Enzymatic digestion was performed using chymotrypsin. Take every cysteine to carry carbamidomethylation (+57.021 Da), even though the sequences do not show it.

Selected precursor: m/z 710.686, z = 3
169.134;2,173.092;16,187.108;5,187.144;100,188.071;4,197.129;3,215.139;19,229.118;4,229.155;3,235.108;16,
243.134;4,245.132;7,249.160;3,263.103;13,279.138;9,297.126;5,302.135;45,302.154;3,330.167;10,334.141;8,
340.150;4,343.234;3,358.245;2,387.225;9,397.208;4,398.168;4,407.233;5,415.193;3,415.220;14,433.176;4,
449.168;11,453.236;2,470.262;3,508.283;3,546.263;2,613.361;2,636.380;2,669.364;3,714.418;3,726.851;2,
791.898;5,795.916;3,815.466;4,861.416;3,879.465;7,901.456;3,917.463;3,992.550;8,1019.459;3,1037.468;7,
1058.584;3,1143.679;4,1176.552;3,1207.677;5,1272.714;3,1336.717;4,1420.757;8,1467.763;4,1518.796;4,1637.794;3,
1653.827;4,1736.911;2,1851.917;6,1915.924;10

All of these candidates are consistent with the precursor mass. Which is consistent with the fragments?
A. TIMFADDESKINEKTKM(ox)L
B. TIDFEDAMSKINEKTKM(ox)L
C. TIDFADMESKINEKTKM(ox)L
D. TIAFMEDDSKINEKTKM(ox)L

Choice C, TIDFADMESKINEKTKM(ox)L. Series b and y, matched ions: 12 for A, 12 for B, 15 for C and 10 for D.

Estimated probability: 0.99
Peaks accounted for:
- a2, 187.144
- b2-H2O, 197.129
- b2, 215.139
- int. ID, 229.118
- int. DF-CO, 235.108
- int. DF, 263.103
- y2, 279.138
- b3, 330.167
- int. DFA, 334.141
- y3-CH4SO, 343.234
- int. KTK, 358.245
- y3, 407.233
- int. DFAD, 449.168
- y4, 508.283
- y5, 636.380
- y13²⁺, 791.898
- y7-CH4SO, 815.466
- y7, 879.465
- b16-H2O²⁺, 917.463
- y8, 992.550
- y10-CH4SO, 1143.679
- y10, 1207.677
- y11-CH4SO, 1272.714
- y11, 1336.717
- y12, 1467.763
- y13-CH4SO, 1518.796
- y14, 1653.827
- b16, 1851.917
- y16, 1915.924